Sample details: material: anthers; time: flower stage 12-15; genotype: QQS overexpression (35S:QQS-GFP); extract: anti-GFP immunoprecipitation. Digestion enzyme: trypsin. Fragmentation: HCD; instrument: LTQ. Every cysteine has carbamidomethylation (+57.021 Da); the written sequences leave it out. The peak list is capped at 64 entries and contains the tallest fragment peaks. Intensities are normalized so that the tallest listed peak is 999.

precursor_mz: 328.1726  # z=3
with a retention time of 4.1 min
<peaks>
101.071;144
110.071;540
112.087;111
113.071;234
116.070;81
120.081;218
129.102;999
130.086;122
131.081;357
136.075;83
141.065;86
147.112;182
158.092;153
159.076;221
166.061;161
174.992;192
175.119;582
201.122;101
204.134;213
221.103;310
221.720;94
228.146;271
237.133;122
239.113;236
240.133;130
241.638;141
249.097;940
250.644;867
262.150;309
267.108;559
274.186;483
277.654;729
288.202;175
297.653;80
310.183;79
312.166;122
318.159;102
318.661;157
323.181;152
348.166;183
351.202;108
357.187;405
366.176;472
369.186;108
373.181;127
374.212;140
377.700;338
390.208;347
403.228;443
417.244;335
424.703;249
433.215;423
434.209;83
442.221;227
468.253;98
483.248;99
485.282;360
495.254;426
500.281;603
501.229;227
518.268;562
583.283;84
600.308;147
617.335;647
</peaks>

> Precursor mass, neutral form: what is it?
981.496 Da, i.e. (m/z − 1.00728) × 3.

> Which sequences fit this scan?
VEHVQQSR
Conf.: high

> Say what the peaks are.
175.119 y1 +R, 262.150 y2 +S, 390.208 y3 +Q, 518.268 y4 +Q, 617.335 y5 +V, 377.700 y6++ +H, 442.221 y7++ +E, 366.176 b3 +VEH, 158.092 y1-NH3, 373.181 y3-NH3, 600.308 y5-NH3, 369.186 y6-NH3++, 433.215 y7-H2O++, 348.166 b3-H2O, 201.122 a2, 101.071 imm(Q), 110.071 imm(H), 112.087 imm(R-NH3)
Apparently also in the isolation window: RAEKPEVR (3+), giving 228.146 b2, 274.186 y2, 357.187 b3, 403.228 y3, 485.282 b4, 500.281 y4